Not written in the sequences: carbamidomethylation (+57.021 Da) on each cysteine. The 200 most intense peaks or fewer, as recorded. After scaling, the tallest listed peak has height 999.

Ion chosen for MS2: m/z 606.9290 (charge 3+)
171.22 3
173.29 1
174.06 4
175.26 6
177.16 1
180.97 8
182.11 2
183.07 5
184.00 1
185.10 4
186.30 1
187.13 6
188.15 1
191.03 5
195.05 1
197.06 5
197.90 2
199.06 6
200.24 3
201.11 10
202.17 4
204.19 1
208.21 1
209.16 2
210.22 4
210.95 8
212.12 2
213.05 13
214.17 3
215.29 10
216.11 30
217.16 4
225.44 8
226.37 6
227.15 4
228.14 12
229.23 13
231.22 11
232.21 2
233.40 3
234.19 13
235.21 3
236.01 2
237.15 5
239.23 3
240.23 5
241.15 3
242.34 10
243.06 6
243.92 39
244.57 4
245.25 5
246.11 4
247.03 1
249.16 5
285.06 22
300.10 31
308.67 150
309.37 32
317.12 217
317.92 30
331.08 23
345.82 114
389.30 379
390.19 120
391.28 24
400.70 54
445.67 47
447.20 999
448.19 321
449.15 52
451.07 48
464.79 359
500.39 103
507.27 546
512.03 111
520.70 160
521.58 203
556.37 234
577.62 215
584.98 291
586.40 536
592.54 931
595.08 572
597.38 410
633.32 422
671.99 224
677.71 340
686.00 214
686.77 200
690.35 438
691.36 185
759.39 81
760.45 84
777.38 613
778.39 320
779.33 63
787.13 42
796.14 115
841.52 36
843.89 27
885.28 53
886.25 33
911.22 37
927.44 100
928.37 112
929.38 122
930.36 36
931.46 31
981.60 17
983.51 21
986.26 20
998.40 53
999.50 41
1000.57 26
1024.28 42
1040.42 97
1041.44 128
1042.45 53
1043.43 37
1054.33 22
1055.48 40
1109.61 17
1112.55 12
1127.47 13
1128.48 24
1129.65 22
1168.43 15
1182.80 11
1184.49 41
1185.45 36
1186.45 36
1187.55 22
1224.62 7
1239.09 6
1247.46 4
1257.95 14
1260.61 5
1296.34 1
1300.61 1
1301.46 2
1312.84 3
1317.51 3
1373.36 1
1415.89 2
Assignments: -
Best candidate: no confident match

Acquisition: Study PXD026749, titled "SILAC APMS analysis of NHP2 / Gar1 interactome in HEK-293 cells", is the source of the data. The sample was prepared from Homo sapiens. Sample conditions: strain: HEK293 Flp-In T-REx; material: GFP-Trap immunoprecipitate from whole-cell extract; treatment: doxycycline induction of GFP-tagged bait; time: 3 h induction; extract: SDS-PAGE gel slices, in-gel trypsin digest; mixed silac conditions: parental control cells (light), GFP-NHP2 (medium), GFP-GAR1 (heavy). Proteolysis was carried out with trypsin. Acquisition instrument: LTQ Orbitrap Elite. Low-resolution MS/MS; allow 0.5 m/z on fragment masses.